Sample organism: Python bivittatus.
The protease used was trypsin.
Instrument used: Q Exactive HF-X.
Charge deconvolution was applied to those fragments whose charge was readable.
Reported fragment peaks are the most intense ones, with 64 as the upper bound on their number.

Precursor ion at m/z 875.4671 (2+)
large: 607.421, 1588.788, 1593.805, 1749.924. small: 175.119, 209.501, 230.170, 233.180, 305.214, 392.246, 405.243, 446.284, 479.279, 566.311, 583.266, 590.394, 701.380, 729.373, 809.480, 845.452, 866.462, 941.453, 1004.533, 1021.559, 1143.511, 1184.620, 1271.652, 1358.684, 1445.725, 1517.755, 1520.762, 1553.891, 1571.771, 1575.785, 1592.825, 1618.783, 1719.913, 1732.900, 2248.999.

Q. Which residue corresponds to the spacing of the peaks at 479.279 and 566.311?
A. Delta = 87.032; match: serine (S) (residue mass 87.032).

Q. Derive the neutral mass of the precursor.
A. Taking the proton mass 1.00728 off the m/z and then multiplying by 2 gives 1748.920 Da.

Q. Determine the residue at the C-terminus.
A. Arginine (R)

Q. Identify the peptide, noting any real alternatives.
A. [+304.2071]-SSSYPDSN[+0.9840]K[+304.2071]R
P(correct): 0.99
Alternatives: n/a

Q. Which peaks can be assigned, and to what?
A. y1 175.119, intact tag 305.214, b1 392.246, b2 479.279, b3 566.311, y2-NH3 590.394, y2 607.421, a4 701.380, b4 729.373, y4 809.480, precursor-H2O²⁺ 866.462, b6 941.453, y6-NH3 1004.533, y6 1021.559, b8 1143.511, y7 1184.620, y8 1271.652, y9 1358.684, precursor 1749.924

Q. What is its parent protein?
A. Sorbin and SH3 domain-containing protein 2 isoform X1 (SORBS2, A0A9F5MUI1), residues 876 to 885.

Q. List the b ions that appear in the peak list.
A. b1, b2, b3, b4, b6 and b8.

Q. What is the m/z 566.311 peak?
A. m/z 566.311 is b3: the first 3 residues (SSS), charge 1+.